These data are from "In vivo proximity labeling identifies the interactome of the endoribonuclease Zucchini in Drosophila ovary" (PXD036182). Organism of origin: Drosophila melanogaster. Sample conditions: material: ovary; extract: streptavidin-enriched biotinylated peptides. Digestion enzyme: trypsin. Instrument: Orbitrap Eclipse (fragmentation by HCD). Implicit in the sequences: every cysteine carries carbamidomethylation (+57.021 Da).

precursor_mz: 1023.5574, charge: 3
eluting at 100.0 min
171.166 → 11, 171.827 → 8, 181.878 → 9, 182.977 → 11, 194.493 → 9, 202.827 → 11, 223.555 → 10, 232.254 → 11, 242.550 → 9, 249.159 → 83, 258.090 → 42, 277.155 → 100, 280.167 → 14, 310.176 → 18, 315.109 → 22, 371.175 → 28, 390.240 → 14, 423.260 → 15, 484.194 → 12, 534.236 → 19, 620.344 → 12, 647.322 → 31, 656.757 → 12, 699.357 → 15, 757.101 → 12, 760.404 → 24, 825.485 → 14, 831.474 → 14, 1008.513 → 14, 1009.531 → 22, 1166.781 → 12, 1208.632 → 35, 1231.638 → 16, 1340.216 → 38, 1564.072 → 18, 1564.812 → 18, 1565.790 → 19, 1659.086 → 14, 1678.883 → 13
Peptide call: IYIPCIYLLNKIDQISIEELDVIYK
Certainty: fairly confident
PTMs: only the fixed ones
Molecular formula: C144H230N30O41S
Share of listed intensity explained: 57%
Backbone bonds with an ion: 8 of 24
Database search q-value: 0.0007
From protein: Guanylate binding protein 128up (128up, P32234)
Position in protein: 239-263
Species: Drosophila melanogaster
Neutral mass: 3067.650 Da
Peak assignments: 277.155 b2, 249.159 a2, 258.090 int PC, 1340.216 y22^2, 1208.632 y10, 647.322 b5, 371.175 int IPC, 760.404 b6, 534.236 int YIPC, 310.176 y2, 1564.812 y13, 423.260 y3, 390.240 b3